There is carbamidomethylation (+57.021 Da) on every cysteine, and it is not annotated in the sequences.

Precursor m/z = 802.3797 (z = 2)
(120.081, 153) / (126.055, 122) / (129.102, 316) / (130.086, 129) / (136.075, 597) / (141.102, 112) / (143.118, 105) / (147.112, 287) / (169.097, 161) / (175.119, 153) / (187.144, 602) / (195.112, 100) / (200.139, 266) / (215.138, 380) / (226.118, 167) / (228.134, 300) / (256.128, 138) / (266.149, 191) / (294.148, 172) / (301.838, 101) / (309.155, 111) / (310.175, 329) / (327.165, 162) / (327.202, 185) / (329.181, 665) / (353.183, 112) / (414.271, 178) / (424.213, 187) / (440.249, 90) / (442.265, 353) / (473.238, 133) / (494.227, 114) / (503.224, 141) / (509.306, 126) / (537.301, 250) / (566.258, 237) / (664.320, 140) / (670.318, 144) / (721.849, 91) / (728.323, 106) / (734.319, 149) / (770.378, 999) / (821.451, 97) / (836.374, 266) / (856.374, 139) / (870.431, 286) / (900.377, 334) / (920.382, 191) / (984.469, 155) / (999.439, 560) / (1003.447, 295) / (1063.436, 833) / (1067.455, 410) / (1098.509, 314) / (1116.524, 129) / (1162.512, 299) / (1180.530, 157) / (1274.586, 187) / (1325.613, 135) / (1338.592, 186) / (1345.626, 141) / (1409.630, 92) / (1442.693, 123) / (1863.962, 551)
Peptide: PPASAIFADNM[Oxidation]YYK
Chance of being right: 99%
Modifications: oxidation on M11; Elemental formula: C74H106N16O22S; Theoretical neutral mass: 1602.7388 Da; Precursor error: +3.7 ppm; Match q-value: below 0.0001; Protein: Amidohydrolase-related domain-containing protein (SMACR_09539, A0A8S9A0V4); Protein's organism: Sordaria macrospora; Observed mass: 1602.745 Da
Annotated peaks: {"precursor-64^2+": 770.38, "immonium Y": 136.08, "y8": 1067.46, "y2": 310.18, "y1-18": 129.10, "y9-18": 1162.51, "y8-64": 1003.45, "y1": 147.11, "b9": 870.43, "b6": 537.30, "y7": 920.38, "b3": 266.15, "b5": 424.21, "y11": 1338.59, "internal-PASA": 327.17, "y9": 1180.53, "b10": 984.47, "immonium F": 120.08, "y5": 734.32, "y5-64": 670.32, "internal-PAS": 256.13, "y3": 473.24, "y1-17": 130.09, "a6": 509.31, "y13-64": 1442.69, "b4": 353.18, "b2": 195.11, "y12": 1409.63, "internal-PASAI": 440.25}

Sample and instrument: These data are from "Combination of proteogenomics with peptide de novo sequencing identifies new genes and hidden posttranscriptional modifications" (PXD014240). The sample analysed here came from Sordaria macrospora. Sample conditions: strain: R19027 (wild type); genotype: wild type; genome: PRJNA391581; material: mycelium; time: 7 days; medium: BMM liquid medium; method: trypsin digestion, pH 8. Digestion enzyme: trypsin.